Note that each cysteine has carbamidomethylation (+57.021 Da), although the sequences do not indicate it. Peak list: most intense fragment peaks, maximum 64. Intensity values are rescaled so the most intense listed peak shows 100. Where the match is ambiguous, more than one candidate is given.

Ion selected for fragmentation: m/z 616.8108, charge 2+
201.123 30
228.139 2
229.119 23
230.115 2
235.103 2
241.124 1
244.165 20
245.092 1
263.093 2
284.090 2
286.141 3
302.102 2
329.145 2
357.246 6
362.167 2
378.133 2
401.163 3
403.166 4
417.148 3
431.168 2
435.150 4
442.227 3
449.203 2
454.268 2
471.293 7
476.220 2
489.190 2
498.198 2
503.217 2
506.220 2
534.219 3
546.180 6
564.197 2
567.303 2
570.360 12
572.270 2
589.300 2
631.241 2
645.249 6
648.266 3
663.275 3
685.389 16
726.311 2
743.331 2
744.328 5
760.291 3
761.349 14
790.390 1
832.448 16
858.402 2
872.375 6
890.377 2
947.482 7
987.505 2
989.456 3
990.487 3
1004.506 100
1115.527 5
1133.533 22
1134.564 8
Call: VEGDFDVNLPK
Probability: 0.99
Mods: none; Molecular formula: C55H85N13O19; Precursor mass error: -1.2 ppm; Explained intensity: 74%; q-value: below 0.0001; Neutral mass: 1231.607 Da
Identified fragments:
201.123 30 (a2)
228.139 2 (?)
229.119 23 (b2)
230.115 2 (?)
235.103 2 (?)
241.124 1 (?)
244.165 20 (y2)
245.092 1 (?)
263.093 2 (?)
284.090 2 (?)
286.141 3 (b3)
302.102 2 (?)
329.145 2 (internal-DVN)
357.246 6 (y3)
362.167 2 (?)
378.133 2 (?)
401.163 3 (b4)
403.166 4 (?)
417.148 3 (?)
431.168 2 (?)
435.150 4 (internal-GDFD)
442.227 3 (internal-DVNL)
449.203 2 (?)
454.268 2 (y4-NH3)
471.293 7 (y4)
476.220 2 (?)
489.190 2 (?)
498.198 2 (?)
503.217 2 (?)
506.220 2 (?)
534.219 3 (?)
546.180 6 (?)
564.197 2 (?)
567.303 2 (?)
570.360 12 (y5)
572.270 2 (?)
589.300 2 (?)
631.241 2 (?)
645.249 6 (b6-H2O)
648.266 3 (?)
663.275 3 (b6)
685.389 16 (y6)
726.311 2 (?)
743.331 2 (?)
744.328 5 (b7-H2O)
760.291 3 (?)
761.349 14 (?)
790.390 1 (?)
832.448 16 (y7)
858.402 2 (?)
872.375 6 (?)
890.377 2 (?)
947.482 7 (y8)
987.505 2 (?)
989.456 3 (b9)
990.487 3 (?)
1004.506 100 (y9)
1115.527 5 (y10-H2O)
1133.533 22 (y10)
1134.564 8 (?)

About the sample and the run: Origin (species): Oncorhynchus mykiss. Recorded for this sample: material: posterior intestinal mucosa; treatment: mock exposure (sterile tryptic soya broth); time: 3 days post exposure; extract: FASP tryptic digest. Digestion protease: trypsin. Acquisition instrument: TripleTOF 5600.